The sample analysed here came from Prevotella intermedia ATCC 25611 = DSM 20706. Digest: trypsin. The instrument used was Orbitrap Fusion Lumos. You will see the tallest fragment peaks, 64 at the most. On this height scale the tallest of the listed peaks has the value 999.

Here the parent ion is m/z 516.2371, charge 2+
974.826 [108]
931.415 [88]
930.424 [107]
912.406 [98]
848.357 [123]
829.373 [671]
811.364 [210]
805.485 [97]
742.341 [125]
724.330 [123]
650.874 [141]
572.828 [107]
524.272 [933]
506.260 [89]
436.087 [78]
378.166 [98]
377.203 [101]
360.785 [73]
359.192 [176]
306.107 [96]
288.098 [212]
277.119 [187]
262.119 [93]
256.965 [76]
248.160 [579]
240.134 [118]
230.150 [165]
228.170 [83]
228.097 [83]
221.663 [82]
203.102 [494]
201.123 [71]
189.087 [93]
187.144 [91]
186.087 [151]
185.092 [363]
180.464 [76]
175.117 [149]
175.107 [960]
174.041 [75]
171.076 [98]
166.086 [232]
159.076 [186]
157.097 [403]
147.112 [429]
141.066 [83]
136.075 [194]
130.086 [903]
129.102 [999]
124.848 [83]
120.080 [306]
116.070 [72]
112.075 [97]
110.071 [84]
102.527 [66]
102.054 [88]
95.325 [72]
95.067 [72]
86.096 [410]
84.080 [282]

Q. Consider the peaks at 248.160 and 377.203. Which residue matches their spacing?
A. With a residue mass of 129.043, glutamate (E) matches the gap of 129.043.

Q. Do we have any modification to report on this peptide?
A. Yes. What should be reported: dioxidation on W4.

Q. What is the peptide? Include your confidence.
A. TTSW[Dioxidation]FETK
Confidence: very likely, 90%
Other candidates: none found

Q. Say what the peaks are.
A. 84.080 [imm K-NH3], 102.054 [imm E], 120.080 [imm F], 129.102 [y1-H2O], 130.086 [y1-NH3], 147.112 [y1], 171.076 [int(TS-H2O)], 175.107 [a2], 185.092 [b2-H2O], 189.087 [int(TS)], 203.102 [b2], 230.150 [y2-H2O], 248.160 [y2], 277.119 [int(FE)], 288.098 [int(SW[Dioxidation]-H2O)], 306.107 [int(SW[Dioxidation])], 359.192 [y3-H2O], 377.203 [y3], 378.166 [int(FET)], 506.260 [y4-H2O], 524.272 [y4], 724.330 [y5-H2O], 742.341 [y5], 811.364 [y6-H2O], 829.373 [y6], 912.406 [y7-H2O], 930.424 [y7]

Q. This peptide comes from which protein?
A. Phage tail protein (CTM62_02710, A0A2D3L582), residues 5 to 12 (other genes whose proteins hold it: 10).

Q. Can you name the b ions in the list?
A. b2.